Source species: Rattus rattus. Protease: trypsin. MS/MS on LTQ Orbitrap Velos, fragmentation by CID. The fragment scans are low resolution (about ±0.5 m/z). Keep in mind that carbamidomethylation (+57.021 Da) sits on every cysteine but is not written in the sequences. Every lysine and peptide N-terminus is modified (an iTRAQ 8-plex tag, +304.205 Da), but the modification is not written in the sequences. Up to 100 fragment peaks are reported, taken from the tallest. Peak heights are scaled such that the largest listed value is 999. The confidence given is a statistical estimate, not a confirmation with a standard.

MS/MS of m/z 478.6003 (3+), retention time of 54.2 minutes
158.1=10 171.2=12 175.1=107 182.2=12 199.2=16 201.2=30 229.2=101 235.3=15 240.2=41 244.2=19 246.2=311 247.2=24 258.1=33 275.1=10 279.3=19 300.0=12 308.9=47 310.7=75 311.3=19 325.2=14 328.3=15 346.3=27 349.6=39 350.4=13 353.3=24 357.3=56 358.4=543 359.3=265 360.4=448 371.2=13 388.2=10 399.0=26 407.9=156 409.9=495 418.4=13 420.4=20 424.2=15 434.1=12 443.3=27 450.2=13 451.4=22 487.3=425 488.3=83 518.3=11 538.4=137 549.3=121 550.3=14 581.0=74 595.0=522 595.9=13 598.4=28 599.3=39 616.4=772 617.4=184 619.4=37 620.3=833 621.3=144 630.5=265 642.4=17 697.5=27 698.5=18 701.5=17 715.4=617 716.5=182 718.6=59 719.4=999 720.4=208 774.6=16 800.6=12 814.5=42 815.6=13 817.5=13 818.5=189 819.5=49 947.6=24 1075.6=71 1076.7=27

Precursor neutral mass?
Taking the proton mass 1.00728 off the m/z and then multiplying by 3 gives 1432.779 Da.

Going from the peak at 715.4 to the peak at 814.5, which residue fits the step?
The difference is 99.1, which corresponds to valine (V), residue mass 99.1.

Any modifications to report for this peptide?
No, there is none to report.

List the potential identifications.
- DEAVVEQIAR (almost certain)

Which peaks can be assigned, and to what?
719.4 is b4 | 620.3 is b3 | 616.4 is y5 | 715.4 is y6 | 358.4 is y6++ | 595.0 is b8++ | 409.9 is b5++ | 360.4 is b4++ | 487.3 is y4 | 246.2 is y2 | 630.5 is b9++ | 720.4 is b4 13C | 818.5 is b5 | 617.4 is y5 13C | 716.5 is y6 13C | 407.9 is y7++ | 621.3 is b3 13C | 538.4 is b7++ | 549.3 is b2 | 175.1 is y1 | 229.2 is y2-NH3 | 488.3 is y4 13C | 1075.6 is b7 | 819.5 is b5 13C | 308.9 is y5++ | 814.5 is y7 | 599.3 is y5-NH3 | 598.4 is y5-H2O | 697.5 is y6-H2O | 443.3 is y8++ | 1076.7 is b7 13C | 947.6 is b6 | 550.3 is b2 13C | 815.6 is y7 13C

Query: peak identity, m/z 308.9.
m/z 308.9 is due to y5++, that is, the last 5 residues (EQIAR), charge 2+.